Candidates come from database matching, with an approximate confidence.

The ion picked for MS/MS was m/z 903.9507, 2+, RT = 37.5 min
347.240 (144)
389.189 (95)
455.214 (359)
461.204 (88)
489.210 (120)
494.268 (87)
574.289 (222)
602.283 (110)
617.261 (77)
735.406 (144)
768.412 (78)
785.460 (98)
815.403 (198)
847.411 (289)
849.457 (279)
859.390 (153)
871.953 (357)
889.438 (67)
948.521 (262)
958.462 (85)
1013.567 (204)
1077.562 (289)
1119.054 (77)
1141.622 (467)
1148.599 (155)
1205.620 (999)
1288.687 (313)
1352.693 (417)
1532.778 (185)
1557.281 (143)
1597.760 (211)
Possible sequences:
1. LPDEFGAEVNQLM[Oxidation]SIK | 0.99
Mods: oxidation on M13
Elemental formula: C79H127N19O27S
Calculated mass: 1805.8870 Da
Precursor mass error: -0.1 ppm
Matched intensity: 79%
Bonds covered: 9 of 15
Neutral mass: 1805.887 Da
Stretches of unproven order: P2-E4, Q11-L12, M13-K16
Fragment matches:
ion	m/z
internal QLM[Oxidation]	389.19
b4	455.21
y4	494.27
a5	574.29
b5	602.28
internal PDEFGA	617.26
y6	735.41
y15^2	847.41
y7	849.46
b8	859.39
precursor-CH4SO^2	871.95
y8	948.52
b9	958.46
y9-CH4SO	1013.57
y9	1077.56
y11-CH4SO	1141.62
y10	1148.60
y11	1205.62
y12-CH4SO	1288.69
y12	1352.69

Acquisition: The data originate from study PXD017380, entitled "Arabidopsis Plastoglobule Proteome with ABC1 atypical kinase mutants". Taxon: Arabidopsis thaliana. Peptides were produced with trypsin as the protease. What were the spectra measured on? Q Exactive.